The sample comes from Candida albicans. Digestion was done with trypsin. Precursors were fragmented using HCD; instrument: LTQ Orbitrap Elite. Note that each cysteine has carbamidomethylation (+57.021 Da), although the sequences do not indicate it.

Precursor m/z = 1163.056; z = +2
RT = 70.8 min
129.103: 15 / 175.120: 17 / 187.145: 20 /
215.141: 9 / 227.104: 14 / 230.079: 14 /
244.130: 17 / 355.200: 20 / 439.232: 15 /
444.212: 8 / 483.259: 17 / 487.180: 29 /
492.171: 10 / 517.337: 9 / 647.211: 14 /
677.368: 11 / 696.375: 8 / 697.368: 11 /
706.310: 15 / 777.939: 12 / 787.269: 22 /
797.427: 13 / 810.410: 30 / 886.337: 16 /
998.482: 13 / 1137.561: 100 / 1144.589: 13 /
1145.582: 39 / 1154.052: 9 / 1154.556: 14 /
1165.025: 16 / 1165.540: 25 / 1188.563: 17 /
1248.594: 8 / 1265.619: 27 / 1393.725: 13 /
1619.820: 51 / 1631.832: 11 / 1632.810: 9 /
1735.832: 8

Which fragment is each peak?
y1 +R: 175.120
y3 +YT: 439.232
y6 +SAV: 696.375
y7 +T: 797.427
y10 +PNE: 1137.561
y11 +Q: 1265.619
y12 +K: 1393.725
y12++: 697.368
y14 +PE: 1619.820
y14++: 810.410
y17++ +NFD: 998.482
b2 +TL: 215.141
b4 +DN: 444.212
b6 +FD: 706.310
b10: 1188.563
y11-NH3: 1248.594
a2: 187.145
precursor-H2O++: 1154.052
precursor-NH3++: 1154.556
internal PE: 227.104
internal DN: 230.079
internal PEK: 355.200
internal PEKQ: 483.259

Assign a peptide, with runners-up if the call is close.
TLDNFDPEKQPNETSAVYTR
How sure: 0.99

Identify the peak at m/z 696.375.
The ion y6 gives the peak at m/z 696.375; it corresponds to the last 6 residues (SAVYTR), charge 1+.

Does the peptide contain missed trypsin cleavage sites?
1, located after K9.